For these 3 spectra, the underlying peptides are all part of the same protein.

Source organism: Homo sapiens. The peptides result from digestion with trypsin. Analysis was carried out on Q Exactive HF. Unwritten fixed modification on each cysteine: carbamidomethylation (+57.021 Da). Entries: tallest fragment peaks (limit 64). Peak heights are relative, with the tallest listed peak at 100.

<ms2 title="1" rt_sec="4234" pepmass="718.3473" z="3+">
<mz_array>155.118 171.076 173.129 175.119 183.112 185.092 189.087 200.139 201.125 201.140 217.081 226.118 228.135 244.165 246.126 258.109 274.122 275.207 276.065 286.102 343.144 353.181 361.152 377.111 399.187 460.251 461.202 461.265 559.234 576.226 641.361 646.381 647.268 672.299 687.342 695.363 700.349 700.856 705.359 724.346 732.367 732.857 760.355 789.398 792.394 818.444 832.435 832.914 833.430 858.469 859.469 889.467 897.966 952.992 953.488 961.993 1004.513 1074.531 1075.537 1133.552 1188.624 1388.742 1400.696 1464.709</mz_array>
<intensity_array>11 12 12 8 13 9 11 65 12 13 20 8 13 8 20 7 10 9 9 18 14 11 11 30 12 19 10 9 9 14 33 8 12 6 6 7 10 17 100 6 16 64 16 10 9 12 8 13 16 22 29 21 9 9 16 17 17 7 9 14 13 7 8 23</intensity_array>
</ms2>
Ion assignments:
275.207,y(2)
461.265,y(4)
705.359,y(6)
353.181,y(6) 2+
818.444,y(7)
889.467,y(8)
732.367,y(13) 2+
832.435,y(15) 2+
217.081,b(2)
377.111,b(3)
641.361,y(6)-CH4SO
687.342,y(6)-H2O
672.299,b(6)-H2O
189.087,a(2)
343.144,CLS-H2O internal
361.152,CLS internal
461.202,PSFE internal
Best candidate: TDCLSLPSFENAIPM(+15.99)GEKK
Confidence: near certain

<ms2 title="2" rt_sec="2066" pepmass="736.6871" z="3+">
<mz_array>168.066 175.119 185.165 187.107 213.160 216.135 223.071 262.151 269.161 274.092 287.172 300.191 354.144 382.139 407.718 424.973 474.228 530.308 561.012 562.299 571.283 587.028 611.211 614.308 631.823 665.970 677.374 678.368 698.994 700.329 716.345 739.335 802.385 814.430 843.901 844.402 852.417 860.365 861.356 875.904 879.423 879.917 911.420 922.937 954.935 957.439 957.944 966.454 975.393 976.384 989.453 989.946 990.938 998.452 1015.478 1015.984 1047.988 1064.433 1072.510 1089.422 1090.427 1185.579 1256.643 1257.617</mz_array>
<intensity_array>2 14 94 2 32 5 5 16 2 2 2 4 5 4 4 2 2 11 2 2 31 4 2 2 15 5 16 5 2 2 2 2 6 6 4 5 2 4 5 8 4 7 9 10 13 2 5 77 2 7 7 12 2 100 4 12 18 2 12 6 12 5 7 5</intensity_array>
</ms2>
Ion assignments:
175.119,y(1)
530.308,y(5)
677.374,y(6)
814.430,y(7)
407.718,y(7) 2+
631.823,y(10) 2+
802.385,y(13) 2+
875.904,y(14) 2+
911.420,y(15) 2+
954.935,y(16) 2+
998.452,y(17) 2+
665.970,y(17) 3+
1047.988,y(18) 2+
698.994,y(18) 3+
213.160,b(2)
300.191,b(3)
843.901,y(14)-CH4SO 2+
879.423,y(15)-CH4SO 2+
922.937,y(16)-CH4SO 2+
966.454,y(17)-CH4SO 2+
989.453,y(17)-H2O 2+
989.946,y(17)-NH3 2+
1015.984,y(18)-CH4SO 2+
185.165,a(2)
187.107,VS internal
844.402,y(14)-CH4SO 2+ 13C
Best candidate: IVSSAM(+15.99)EPDREYHFGQAVR
Confidence: near certain

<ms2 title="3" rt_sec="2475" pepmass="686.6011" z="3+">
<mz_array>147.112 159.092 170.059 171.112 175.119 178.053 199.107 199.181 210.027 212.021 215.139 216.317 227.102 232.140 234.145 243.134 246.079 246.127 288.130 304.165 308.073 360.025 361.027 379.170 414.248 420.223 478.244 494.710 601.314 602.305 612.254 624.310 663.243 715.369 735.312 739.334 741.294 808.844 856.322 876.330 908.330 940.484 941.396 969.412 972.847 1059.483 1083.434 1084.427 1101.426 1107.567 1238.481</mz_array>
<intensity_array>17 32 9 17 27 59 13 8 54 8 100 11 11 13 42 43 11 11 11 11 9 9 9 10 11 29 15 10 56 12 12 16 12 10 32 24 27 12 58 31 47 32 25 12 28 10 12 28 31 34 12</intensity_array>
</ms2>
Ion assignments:
147.112,y(1)
234.145,y(2)
420.223,y(3)
624.310,y(5)
739.334,y(6)
941.396,y(8)
1101.426,y(9)
1238.481,y(10)
908.330,y(15) 2+
972.847,y(16) 2+
243.134,b(2)
876.330,y(15)-CH4SO 2+
215.139,a(2)
159.092,immonium W
Best candidate: IEGDEEM(+15.99)HCSDDGFWSK
Confidence: near certain

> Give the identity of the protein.
Complement factor H (CFH, P08603).

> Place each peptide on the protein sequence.
IVSSAMEPDREYHFGQAVR (157-175), IEGDEEMHCSDDGFWSK (184-200), TDCLSLPSFENAIPMGEKK (987-1005).

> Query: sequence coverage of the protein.
They cover 4% of the protein, 55 of its 1231 residues.